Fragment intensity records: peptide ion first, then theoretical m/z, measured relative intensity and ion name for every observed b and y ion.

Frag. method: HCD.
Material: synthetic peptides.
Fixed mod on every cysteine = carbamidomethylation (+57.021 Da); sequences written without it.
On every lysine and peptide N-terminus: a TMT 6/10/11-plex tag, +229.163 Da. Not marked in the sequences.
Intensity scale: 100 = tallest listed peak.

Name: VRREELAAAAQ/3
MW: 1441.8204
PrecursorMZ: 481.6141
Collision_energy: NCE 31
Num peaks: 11
147.0764 38 y1
218.1135 10 y2
289.1506 1 y3
321.2241 2 b3^2
385.7454 1 b4^2
450.2667 4 b5^2
506.8087 2 b6^2
542.3273 8 b7^2
577.8458 40 b8^2
613.3644 100 b9^2
648.8829 74 b10^2

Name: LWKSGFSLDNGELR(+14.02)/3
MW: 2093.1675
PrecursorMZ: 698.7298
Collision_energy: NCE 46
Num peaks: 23
189.1346 100 y1
302.2187 70 y2
343.2543 65 b1
431.2613 3 y3
443.7994 8 b3^2
487.3154 7 b4^2
488.2827 8 y4
515.8261 17 b5^2
529.3336 17 b2
561.2829 1 y10^2
589.3604 9 b6^2
602.3256 50 y5
632.8763 14 b7^2
689.4184 2 b8^2
717.3526 5 y6
746.9318 15 b9^2
803.9533 3 b10^2
830.4366 3 y7
832.4641 2 b11^2
917.4687 3 y8
1064.5371 2 y9
1121.5586 4 y10
1208.5906 6 y11

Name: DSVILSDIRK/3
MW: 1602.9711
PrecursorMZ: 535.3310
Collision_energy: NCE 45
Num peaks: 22
266.6920 5 y2^2
323.2341 100 y3^2
345.1971 28 b1
376.2757 43 y1
380.7476 1 y4^2
432.2292 52 b2
480.8056 2 y6^2
531.2976 73 b3
537.3477 3 y7^2
586.8818 1 y8^2
614.8586 1 b9^2
630.3979 5 y9^2
644.3817 44 b4
645.4609 6 y3
757.4657 10 b5
760.4879 2 y4
844.4977 5 b6
847.5199 4 y5
959.5247 19 b7
1072.6088 1 b8
1073.6880 3 y7
1259.7885 1 y9

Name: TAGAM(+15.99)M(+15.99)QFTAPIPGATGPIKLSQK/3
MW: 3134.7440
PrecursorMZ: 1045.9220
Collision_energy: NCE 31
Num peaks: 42
331.2179 4 b1
376.2757 5 y1
402.2550 4 b2
459.2765 2 b3
504.3343 2 y2
530.3136 6 b4
531.3578 2 y5^2
591.3663 5 y3
636.4262 8 y7^2
664.9370 12 y8^2
677.3490 7 b5
704.4504 6 y4
715.4608 9 y9^2
750.9793 4 y10^2
824.3844 4 b6
828.0164 100 y12^2
884.5585 1 y13^2
933.0848 38 y14^2
952.4429 6 b7
968.6034 13 y15^2
1019.1273 6 y16^2
1061.7083 4 y5
1092.6615 5 y17^2
1099.5114 6 b8
1156.6908 2 y18^2
1200.5591 7 b9
1216.6577 3 b20^2
1230.2085 2 y19^2
1271.5962 17 b10
1271.8451 3 y7
1273.1998 2 b21^2
1303.7262 1 y20^2
1316.7158 1 b22^2
1328.8666 7 y8
1367.7555 1 y22^2
1380.7451 1 b23^2
1429.9143 7 y9
1481.7330 13 b12
1557.9729 2 y11
1655.0256 27 y12
1768.1096 1 y13
1865.1625 6 y14

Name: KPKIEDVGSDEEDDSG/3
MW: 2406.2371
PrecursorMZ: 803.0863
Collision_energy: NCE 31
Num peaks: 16
163.0713 36 y2
278.0983 6 y3
294.2177 19 b1^2
393.1252 2 y4
521.3730 9 b3^2
522.1678 2 y5
577.9150 6 b4^2
587.4281 19 b1
642.4363 15 b5^2
699.9498 100 b6^2
821.5107 15 b9^2
879.0242 49 b10^2
943.5455 36 b11^2
1008.0668 30 b12^2
1065.5803 30 b13^2
1123.0938 32 b14^2

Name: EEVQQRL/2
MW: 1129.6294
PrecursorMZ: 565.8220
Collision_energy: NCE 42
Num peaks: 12
132.1019 7 y1
288.2030 7 y2
359.2128 29 b1
416.2616 7 y3
488.2554 100 b2
500.2747 13 b6^2
544.3202 9 y4
587.3238 87 b3
643.3886 25 y5
715.3824 58 b4
772.4312 19 y6
843.4410 20 b5

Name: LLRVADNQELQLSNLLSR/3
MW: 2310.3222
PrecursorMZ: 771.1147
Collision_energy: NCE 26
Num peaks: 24
175.1190 8 y1
262.1510 5 y2
343.2543 11 b1
391.7761 3 b5^2
449.2896 100 b6^2
506.3111 5 b7^2
522.3140 3 y9^2
570.3403 6 b8^2
602.3621 5 y5
634.8616 31 b9^2
689.3940 14 y6
691.4037 28 b10^2
755.4330 34 b11^2
802.4781 19 y7
811.9750 14 b12^2
855.4910 7 b13^2
912.5125 6 b14^2
930.5367 10 y8
969.0545 7 b15^2
985.0449 5 y17^2
1025.5966 6 b16^2
1043.6207 9 y9
1069.1125 4 b17^2
1414.7649 14 y12

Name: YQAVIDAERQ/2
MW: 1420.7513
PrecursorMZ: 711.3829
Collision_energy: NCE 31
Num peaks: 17
147.0764 40 y1
303.1775 22 y2
393.2336 30 b1
503.2572 100 y4
521.2921 18 b2
592.3292 21 b3
618.2842 9 y5
638.3484 64 b9^2
691.3976 31 b4
731.3682 13 y6
804.4817 18 b5
830.4366 5 y7
901.4738 19 y8
919.5087 80 b6
990.5458 7 b7
1029.5323 18 y9
1119.5884 17 b8

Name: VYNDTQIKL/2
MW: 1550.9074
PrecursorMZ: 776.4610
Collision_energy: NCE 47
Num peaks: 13
329.2386 100 b1
489.3598 39 y2
492.3019 26 b2
602.4438 13 y3
606.3448 14 b3
721.3718 52 b4
730.5024 3 y4
822.4195 13 b5
831.5501 6 y5
946.5771 1 y6
950.4781 14 b6
1060.6200 1 y7
1063.5621 2 b7

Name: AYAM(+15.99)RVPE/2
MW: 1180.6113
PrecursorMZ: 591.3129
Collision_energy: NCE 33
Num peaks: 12
245.1132 100 y2
301.2073 34 b1
344.1816 9 y3
419.7258 65 b5^2
464.2707 15 b2
469.2600 39 b6^2
500.2827 9 y4
517.7864 10 b7^2
535.3077 28 b3
682.3431 8 b4
718.3552 3 y6
881.4186 11 y7

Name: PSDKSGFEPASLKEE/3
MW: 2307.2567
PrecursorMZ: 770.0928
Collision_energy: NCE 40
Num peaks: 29
148.0604 2 y1
327.2230 2 b1
414.2550 16 b2
443.7736 11 b4^2
487.2896 15 b5^2
515.8003 29 b6^2
529.2819 100 b3
589.3345 36 b7^2
634.3609 47 y3
653.8558 62 b8^2
702.3822 20 b9^2
737.9008 15 b10^2
747.4450 19 y4
781.4167 15 b11^2
834.4770 29 y5
837.9588 5 b12^2
886.5399 4 b4
890.4983 19 y12^2
905.5141 14 y6
948.0118 2 y13^2
973.5718 2 b5
991.5278 5 y14^2
1002.5669 69 y7
1030.5934 4 b6
1131.6095 8 y8
1177.6617 5 b7
1306.7043 8 b8
1335.6993 2 y10
1422.7314 2 y11

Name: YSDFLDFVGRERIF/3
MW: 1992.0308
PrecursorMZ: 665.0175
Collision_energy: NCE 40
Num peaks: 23
166.0863 10 y1
279.1703 3 y2
389.2219 3 y6^2
393.2336 12 b1
435.2714 12 y3
438.7561 33 y7^2
480.2656 7 b2
512.2903 79 y8^2
564.3140 7 y4
569.8038 8 y9^2
595.2925 100 b3
626.3458 10 y10^2
699.8801 31 y11^2
715.3693 6 b10^2
742.3609 60 b4
777.4366 5 y6
779.8906 3 b11^2
800.9095 4 y13^2
855.4450 9 b5
876.5050 2 y7
970.4719 56 b6
1023.5734 6 y8
1117.5403 4 b7

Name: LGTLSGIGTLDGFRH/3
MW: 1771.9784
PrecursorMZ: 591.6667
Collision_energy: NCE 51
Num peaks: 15
156.0768 73 y1
258.6375 2 y4^2
312.1779 5 y2
343.2543 37 b1
400.2757 41 b2
501.3234 100 b3
516.2678 36 y4
614.4075 31 b4
631.2947 20 y5
701.4395 33 b5
744.3787 3 y6
758.4610 34 b6
871.5450 2 b7
902.4479 2 y8
928.5665 1 b8

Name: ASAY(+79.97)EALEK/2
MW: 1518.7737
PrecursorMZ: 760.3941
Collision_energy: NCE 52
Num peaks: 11
301.2073 100 b1
376.2757 39 y1
388.2393 86 b2
459.2765 53 b3
505.3183 14 y2
618.4024 5 y3
689.4395 4 y4
702.3062 15 b4
818.4821 2 y5
831.3487 14 b5
902.3858 4 b6